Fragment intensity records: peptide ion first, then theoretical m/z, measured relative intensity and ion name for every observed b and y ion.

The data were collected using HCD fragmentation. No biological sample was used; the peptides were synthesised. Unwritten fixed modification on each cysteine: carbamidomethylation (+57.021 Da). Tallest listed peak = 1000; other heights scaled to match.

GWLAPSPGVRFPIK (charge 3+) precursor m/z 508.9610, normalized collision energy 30
549.327=1000 <y10^2+>
244.108=839 <b2>
457.285=628 <y8^2+>
584.846=556 <y11^2+>
913.562=360 <y8>
357.192=206 <b3>
641.388=193 <y12^2+>
500.801=168 <y9^2+>
1000.594=131 <y9>
147.113=91 <y1>
1097.647=68 <y10>
816.509=39 <y7>
428.229=37 <b4>
357.250=24 <y3>
660.419=21 <y5>
504.318=15 <y4>
759.488=13 <y6>
260.197=8 <y2>

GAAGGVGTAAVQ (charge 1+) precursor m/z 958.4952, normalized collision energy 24
812.426=1000 <b11>
713.358=696 <b10>
546.288=371 <y6>
642.321=360 <b9>
571.283=153 <b8>
413.214=139 <b6>
759.400=137 <y9>
830.437=103 <y10>
489.267=89 <y5>
702.378=88 <y8>
645.357=74 <y7>
246.145=64 <y2>
388.219=49 <y4>
470.236=46 <b7>
317.182=24 <y3>
314.146=20 <b5>
147.076=19 <y1>
257.124=5 <b4>
901.474=2 <y11>
200.103=1 <b3>

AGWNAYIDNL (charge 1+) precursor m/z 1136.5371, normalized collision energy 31
500.225=1000 <b5>
663.289=713 <b6>
429.188=671 <b4>
315.145=375 <b3>

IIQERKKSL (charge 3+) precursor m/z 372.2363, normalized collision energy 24
501.309=1000 <y8^2+>
444.767=548 <y7^2+>
492.303=49 <b8^2+>
227.175=30 <b2>
219.134=20 <y2>
380.737=17 <y6^2+>
760.468=12 <y6>
316.216=11 <y5^2+>
448.787=11 <b7^2+>
631.425=10 <y5>

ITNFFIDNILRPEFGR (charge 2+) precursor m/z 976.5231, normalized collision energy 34
551.312=1000 <y9^2+>
605.304=363 <y5>
379.209=231 <y3>
175.119=130 <y1>
329.182=104 <b3>
812.436=78 <y13^2+>
1347.742=75 <b11>
1101.616=66 <y9>
476.250=66 <b4>
1573.837=65 <b13>
919.981=65 <y15^2+>
869.457=61 <y14^2+>
608.825=57 <y10^2+>
623.319=51 <b5>
215.139=43 <b2>
665.367=36 <y11^2+>
738.902=34 <y12^2+>
232.140=33 <y2>
1216.643=32 <y10>
851.430=29 <b7>
1329.727=29 <y11>
874.489=28 <y7>
494.290=24 <y8^2+>
860.956=23 <b14^2+>
736.403=23 <b6>
1078.557=22 <b9>
1720.906=20 <b14>
965.473=19 <b8>
761.405=17 <y6>
1777.927=16 <b15>

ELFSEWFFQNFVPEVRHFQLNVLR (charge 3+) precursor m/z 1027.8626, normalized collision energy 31
1145.616=1000 <y18^2+>
754.428=900 <y12^2+>
1072.082=834 <y17^2+>
1238.656=779 <y19^2+>
998.547=428 <y16^2+>
934.518=381 <y15^2+>
641.381=374 <y10^2+>
1346.693=365 <y21^2+>
175.119=359 <y1>
877.497=320 <y14^2+>
243.134=248 <b2>
1303.177=176 <y20^2+>
803.962=145 <y13^2+>
1420.227=144 <y22^2+>
1026.584=135 <y8>
889.525=125 <y7>